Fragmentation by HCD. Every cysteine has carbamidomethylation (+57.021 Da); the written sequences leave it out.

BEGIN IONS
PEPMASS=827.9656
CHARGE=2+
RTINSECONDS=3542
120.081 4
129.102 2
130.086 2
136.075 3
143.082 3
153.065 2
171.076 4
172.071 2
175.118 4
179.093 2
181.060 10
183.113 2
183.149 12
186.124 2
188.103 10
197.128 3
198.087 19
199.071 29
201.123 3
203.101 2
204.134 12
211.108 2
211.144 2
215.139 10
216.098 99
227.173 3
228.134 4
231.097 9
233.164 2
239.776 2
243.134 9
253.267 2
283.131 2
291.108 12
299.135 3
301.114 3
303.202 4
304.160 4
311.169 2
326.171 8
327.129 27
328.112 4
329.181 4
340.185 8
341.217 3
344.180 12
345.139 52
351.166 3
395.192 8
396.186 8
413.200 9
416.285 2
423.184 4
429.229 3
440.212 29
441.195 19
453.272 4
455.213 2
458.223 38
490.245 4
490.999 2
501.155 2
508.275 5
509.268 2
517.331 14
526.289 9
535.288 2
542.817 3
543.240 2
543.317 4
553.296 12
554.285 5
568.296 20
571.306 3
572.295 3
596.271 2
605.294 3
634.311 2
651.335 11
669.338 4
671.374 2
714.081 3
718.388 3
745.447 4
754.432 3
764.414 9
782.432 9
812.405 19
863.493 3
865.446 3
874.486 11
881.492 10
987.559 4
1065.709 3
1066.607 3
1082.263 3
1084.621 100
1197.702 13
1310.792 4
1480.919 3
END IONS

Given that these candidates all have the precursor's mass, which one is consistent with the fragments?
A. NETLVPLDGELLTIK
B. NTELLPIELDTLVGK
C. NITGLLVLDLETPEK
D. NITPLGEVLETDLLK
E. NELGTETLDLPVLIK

B (NTELLPIELDTLVGK). The matched b and y ions number 4 for A, 15 for B, 2 for C, 3 for D and 0 for E.

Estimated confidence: 0.99
Peaks accounted for: {"y_10+": 1084.62, "b_2+": 216.10, "b_3+": 345.14, "b_4+": 458.22, "b_2-NH3+": 199.07, "b_4-H2O+": 440.21, "b_3-H2O+": 327.13, "internal PIELD": 568.30, "b_2-H2O+": 198.09, "b_4-NH3+": 441.20, "y_5+": 517.33, "y_11+": 1197.70, "b_5-H2O+": 553.30, "y_2+": 204.13, "internal TEL": 344.18, "internal LP-CO": 183.15, "b_6-NH3+": 651.34, "y_8+": 874.49, "internal TL": 215.14, "a_2+": 188.10, "internal EL": 243.13, "b_7-NH3+": 764.41, "internal TE": 231.10, "internal TEL-H2O": 326.17, "internal PIE": 340.19, "b_5-NH3+": 554.29, "y_12+": 1310.79, "y_7+": 745.45, "internal PIELDT": 669.34, "internal ELLP": 453.27, "y_3+": 303.20, "y_10++ 13C": 543.32, "b_3-NH3+": 328.11, "y_9+": 987.56, "y_10-H2O+": 1066.61, "b_5+": 571.31, "internal TL-H2O": 197.13, "y_10++": 542.82, "internal LL": 227.17, "y_8-NH3++": 429.23, "y_4+": 416.29, "internal LP": 211.14, "y_1-H2O+": 129.10, "internal TE-CO": 203.10, "y_2-H2O+": 186.12, "y_1-NH3+": 130.09}